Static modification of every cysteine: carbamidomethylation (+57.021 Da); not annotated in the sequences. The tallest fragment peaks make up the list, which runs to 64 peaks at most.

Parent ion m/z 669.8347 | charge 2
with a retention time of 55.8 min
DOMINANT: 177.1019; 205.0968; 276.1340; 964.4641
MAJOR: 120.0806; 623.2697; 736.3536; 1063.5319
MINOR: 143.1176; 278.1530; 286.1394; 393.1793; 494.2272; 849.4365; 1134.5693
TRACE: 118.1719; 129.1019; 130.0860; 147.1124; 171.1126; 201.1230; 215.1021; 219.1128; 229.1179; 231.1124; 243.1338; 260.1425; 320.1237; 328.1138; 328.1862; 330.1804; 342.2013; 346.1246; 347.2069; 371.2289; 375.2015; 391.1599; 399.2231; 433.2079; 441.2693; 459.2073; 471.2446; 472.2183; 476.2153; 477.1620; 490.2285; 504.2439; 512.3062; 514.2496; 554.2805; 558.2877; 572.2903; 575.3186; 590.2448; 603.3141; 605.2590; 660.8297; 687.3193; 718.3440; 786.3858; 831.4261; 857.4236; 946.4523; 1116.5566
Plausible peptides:
#1 GFAVDIIETDMK | 99%
Mods: none; Molecular formula: C59H95N13O20S; Calculated monoisotopic mass: 1337.6537 Da; Precursor mass error: +0.9 ppm; Matched intensity: 95%; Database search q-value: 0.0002; Measured neutral mass: 1337.655 Da; Stretches of unproven order: G1-F2
Marked peaks:
120.0806: imm. F
129.1019: y1-H2O
130.0860: y1-NH3
143.1176: AV-CO internal
147.1124: y1
171.1126: AV internal
177.1019: a2
201.1230: DI-CO internal
205.0968: b2
215.1021: VD internal
219.1128: FA internal
229.1179: DI internal
243.1338: IE internal
260.1425: y2-H2O
276.1340: b3
278.1530: y2
286.1394: AVD internal
328.1138: ETD-H2O internal
328.1862: VDI internal
342.2013: DII internal
346.1246: ETD internal
347.2069: a4
375.2015: b4
393.1793: y3
399.2231: AVDI internal
433.2079: FAVD internal
441.2693: VDII internal
459.2073: IETD internal
471.2446: DIIE internal
472.2183: b5-H2O
476.2153: y4-H2O
477.1620: ETDM internal
490.2285: b5
494.2272: y4
575.3186: a6
603.3141: b6
605.2590: y5-H2O
623.2697: y5
660.8297: precursor-H2O++
718.3440: y6-H2O
736.3536: y6
831.4261: y7-H2O
849.4365: y7
946.4523: y8-H2O
964.4641: y8
1063.5319: y9
1116.5566: y10-H2O
1134.5693: y10

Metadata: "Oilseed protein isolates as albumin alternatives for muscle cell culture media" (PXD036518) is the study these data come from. Alkaline extraction (pH 12.5), acid precipitation (pH 4.5), resolubilization at pH 7.2, 3 kDa ultrafiltration; DTT/IAA, S-trap trypsin digestion; nanoLC C18 100-min gradient, Orbitrap Exploris 480 DDA. Sample details: organism: Brassica napus; material: rapeseed protein isolate; extract: alkaline extraction, acid precipitation, soluble at pH 7.2, ultrafiltration 3 kDa. The peptides result from digestion with trypsin. Mass spectrometer: Orbitrap Exploris 480. Fragmentation method: HCD.